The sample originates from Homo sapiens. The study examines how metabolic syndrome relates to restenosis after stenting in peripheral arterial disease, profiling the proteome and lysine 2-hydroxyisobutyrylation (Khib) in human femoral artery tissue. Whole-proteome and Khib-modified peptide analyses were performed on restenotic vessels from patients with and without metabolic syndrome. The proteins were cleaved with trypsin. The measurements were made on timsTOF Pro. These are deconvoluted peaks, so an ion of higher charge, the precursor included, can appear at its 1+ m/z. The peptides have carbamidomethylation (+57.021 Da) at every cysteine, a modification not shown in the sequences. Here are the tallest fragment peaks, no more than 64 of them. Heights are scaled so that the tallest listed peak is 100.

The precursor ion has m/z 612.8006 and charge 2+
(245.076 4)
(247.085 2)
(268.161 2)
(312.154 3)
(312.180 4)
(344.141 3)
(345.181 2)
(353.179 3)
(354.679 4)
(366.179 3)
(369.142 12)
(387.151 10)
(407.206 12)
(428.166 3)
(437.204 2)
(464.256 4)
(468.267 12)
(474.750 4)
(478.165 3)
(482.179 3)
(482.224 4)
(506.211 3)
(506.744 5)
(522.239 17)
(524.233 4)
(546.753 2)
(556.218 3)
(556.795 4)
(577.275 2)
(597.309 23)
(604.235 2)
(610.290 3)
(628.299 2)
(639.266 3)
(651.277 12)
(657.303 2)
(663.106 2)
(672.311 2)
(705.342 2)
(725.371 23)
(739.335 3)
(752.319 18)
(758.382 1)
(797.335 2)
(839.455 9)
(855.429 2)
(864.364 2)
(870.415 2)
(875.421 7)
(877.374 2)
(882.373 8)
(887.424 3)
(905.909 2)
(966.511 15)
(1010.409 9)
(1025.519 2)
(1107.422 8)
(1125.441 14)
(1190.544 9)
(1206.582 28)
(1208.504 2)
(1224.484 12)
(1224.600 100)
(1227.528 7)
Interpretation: EEQLQEGVHR
ID confidence: high
Alternative assignments: none
Elemental formula: C50H81N17O19; Calculated monoisotopic mass: 1223.5895 Da; Precursor error: -2.3 ppm; Backbone bonds with an ion: 6 of 9
Peaks accounted for: 1224.600 is parent | 725.371 is y6 | 597.309 is y5 | 966.511 is y8 | 468.267 is y4 | 369.142 is b3-H2O | 387.151 is b3 | 482.224 is b4-H2O | 474.750 is y8-H2O(2+) | 312.180 is y2 | 354.679 is y6-NH3(2+) | 610.290 is b5-H2O | 628.299 is b5 | 797.335 is b7-NH3